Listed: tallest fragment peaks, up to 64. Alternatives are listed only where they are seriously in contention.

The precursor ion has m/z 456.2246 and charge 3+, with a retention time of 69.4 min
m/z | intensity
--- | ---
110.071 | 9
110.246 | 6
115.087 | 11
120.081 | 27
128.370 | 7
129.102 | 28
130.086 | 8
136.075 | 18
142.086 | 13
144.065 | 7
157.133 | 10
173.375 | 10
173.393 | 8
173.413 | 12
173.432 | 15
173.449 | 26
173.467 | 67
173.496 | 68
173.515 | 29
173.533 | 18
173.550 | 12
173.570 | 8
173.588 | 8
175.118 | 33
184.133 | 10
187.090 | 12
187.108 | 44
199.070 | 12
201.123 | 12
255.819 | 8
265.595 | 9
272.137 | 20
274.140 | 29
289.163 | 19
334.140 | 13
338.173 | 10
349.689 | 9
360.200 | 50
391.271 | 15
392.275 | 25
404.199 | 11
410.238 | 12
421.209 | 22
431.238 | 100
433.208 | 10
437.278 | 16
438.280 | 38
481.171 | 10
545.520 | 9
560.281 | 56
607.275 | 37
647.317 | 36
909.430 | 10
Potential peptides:
1. SK(+58.01)FADLSEAANR: 0.75
Observed mass: 1365.652 Da
Assignments:
ion	m/z
immonium F	120.081
y1	175.118
y2-NH3	272.137
b2	274.140
y2	289.163
int. FAD	334.140
y3	360.200
b7²⁺	404.199
b3	421.209
y4	431.238
y5	560.281
b5	607.275
y6	647.317

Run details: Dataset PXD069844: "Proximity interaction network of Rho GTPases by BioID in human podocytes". This one is from Homo sapiens. Proteolytic enzyme: trypsin. Instrument of acquisition: Orbitrap Fusion.